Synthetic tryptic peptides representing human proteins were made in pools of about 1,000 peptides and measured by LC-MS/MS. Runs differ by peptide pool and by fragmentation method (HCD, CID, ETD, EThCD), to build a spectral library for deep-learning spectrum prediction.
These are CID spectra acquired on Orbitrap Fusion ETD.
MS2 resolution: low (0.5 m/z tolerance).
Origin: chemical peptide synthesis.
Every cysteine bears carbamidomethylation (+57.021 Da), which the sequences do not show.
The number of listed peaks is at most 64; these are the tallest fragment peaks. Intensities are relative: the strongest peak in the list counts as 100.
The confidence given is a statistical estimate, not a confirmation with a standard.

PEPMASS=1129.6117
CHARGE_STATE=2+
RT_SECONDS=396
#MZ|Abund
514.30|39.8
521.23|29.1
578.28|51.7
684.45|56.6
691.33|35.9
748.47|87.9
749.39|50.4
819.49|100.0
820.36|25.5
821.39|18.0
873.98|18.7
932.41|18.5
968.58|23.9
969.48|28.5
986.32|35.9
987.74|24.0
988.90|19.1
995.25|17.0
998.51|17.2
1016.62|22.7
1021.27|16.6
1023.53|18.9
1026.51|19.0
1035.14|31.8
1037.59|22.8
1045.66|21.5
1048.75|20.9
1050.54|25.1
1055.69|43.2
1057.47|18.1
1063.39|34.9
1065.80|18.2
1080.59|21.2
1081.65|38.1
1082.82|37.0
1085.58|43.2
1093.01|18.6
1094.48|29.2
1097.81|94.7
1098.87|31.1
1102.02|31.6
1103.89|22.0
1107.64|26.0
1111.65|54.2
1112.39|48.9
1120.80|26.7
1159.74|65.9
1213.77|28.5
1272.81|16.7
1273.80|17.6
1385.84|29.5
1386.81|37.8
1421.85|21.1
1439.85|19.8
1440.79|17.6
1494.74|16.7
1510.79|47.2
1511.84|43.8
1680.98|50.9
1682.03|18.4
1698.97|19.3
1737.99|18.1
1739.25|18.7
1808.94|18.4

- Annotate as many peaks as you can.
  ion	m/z
y(5)	521.23
y(6)	578.28
y(7)	691.33
y(8)	748.47
y(9)	819.49
y(10)	932.41
y(11)	1045.66
y(12)	1159.74
y(13)	1272.81
y(14)	1385.84
b(11)	986.32
b(13)	1213.77
b(15)	1439.85
b(16)	1510.79
b(18)	1680.98
b(19)	1737.99
b(20)	1808.94
y(22)-H2O²⁺	1048.75
b(11)-H2O	968.58
b(12)-H2O	1081.65
b(15)-H2O	1421.85
precursor-H2O²⁺	1120.80
y(8) isotope	749.39
y(9) isotope	820.36
b(15) isotope	1440.79
b(16) isotope	1511.84
b(18) isotope	1682.03

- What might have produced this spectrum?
  * GSSETVGAALLLNLLAGLGAM[Oxidation]GAR	confident

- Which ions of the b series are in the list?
  b11, b13, b15, b16, b18, b19 and b20.

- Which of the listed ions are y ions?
  y5, y6, y7, y8, y9, y10, y11, y12, y13 and y14.

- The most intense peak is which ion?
  m/z 819.49 is due to y(9), that is, the last 9 residues (AGLGAMGAR), charge 1+.